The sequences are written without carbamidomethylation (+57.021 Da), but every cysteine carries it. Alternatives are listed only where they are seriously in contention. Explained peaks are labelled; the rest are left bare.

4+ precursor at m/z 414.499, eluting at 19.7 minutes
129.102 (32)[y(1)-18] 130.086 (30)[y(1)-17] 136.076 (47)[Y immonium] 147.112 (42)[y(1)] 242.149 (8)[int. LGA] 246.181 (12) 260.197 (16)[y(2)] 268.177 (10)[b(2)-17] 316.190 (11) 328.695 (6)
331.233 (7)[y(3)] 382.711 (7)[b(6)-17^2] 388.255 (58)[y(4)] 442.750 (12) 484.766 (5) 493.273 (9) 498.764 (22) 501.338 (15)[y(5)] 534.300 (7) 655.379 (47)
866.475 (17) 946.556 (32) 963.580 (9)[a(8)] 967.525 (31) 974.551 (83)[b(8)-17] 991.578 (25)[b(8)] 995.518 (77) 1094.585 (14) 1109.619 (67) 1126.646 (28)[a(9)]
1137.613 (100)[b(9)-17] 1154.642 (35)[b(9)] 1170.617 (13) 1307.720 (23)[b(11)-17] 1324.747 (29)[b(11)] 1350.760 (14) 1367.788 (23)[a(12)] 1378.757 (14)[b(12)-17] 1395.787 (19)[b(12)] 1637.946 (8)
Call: KRPENRPLYLGAIK (highly likely)
Modifications: none; Explained intensity: 62%; Cleavages seen: 6 of 13; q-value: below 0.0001; Precursor neutral mass: 1653.967 Da; Order not fixed by the main ion series: K1-L8

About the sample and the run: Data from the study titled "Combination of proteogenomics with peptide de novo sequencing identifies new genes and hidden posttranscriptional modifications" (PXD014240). The sample was taken from Sordaria macrospora. Experimental condition: strain: R19027 (wild type); genotype: wild type; genome: PRJNA391581; material: mycelium; time: 7 days; medium: BMM liquid medium; method: trypsin digestion, pH 8. The protease here was trypsin.